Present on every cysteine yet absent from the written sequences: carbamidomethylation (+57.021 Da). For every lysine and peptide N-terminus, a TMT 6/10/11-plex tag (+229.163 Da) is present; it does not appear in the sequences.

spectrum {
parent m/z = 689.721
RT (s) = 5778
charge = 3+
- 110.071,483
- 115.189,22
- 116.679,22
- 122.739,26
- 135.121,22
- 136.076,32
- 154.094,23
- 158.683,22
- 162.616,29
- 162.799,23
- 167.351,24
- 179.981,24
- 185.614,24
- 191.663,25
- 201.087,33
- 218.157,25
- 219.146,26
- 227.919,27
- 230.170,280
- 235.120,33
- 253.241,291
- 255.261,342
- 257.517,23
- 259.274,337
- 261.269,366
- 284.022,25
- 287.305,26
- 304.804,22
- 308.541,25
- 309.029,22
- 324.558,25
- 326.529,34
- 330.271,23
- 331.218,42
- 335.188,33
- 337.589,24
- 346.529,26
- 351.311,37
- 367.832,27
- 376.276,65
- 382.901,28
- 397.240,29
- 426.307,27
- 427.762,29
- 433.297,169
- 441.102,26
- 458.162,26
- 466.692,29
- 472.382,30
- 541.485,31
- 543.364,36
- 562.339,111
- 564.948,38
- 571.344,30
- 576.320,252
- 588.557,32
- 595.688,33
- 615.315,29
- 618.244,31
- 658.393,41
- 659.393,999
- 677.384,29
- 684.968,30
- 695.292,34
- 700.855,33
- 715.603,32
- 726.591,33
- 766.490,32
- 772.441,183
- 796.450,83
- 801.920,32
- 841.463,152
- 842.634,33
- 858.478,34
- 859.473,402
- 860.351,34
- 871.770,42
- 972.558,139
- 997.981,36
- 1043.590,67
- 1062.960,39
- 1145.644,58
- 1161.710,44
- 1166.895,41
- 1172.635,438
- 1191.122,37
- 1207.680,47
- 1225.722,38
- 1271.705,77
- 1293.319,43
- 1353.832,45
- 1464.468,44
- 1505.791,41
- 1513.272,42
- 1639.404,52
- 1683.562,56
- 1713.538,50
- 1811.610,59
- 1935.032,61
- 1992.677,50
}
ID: TSTGPVSIAEVHPEGK
Match probability: 99%
Could also be: n/a
PTMs: only the fixed ones
Share of listed intensity explained: 51%
Bonds covered: 12 of 15
From protein: Neurofilament medium polypeptide (Neurofilament 3) (MGAL_10B066059, A0A8B6BJC2)
Position in protein: 593-608
Species: Mytilus galloprovincialis
Observed mass: 2066.141 Da
Order not shown by the fragments: S2-G4, P5-V6
Peak annotations: 376.276 = y1, 433.297 = y2, 562.339 = y3, 659.393 = y4, 796.450 = y5, 331.218 = b1, 576.320 = b4, 772.441 = b6, 859.473 = b7, 972.558 = b8, 1043.590 = b9, 1172.635 = b10, 1271.705 = b11, 841.463 = b7-H2O, 201.087 = internal-AE, 235.120 = internal-HP, 110.071 = immonium H, 230.170 = whole tag

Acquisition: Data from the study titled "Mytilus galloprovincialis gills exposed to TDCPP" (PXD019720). The sample was obtained from Mytilus galloprovincialis. Experimental condition: run type: fraction series; material: gills; mixed conditions: control, solvent control (acetone) and TDCPP 10 µg/L at 7 and 28 days; extract: high pH reversed-phase peptide fraction; fraction: fraction 6. Digestion: trypsin. Data were collected on LTQ Orbitrap Elite.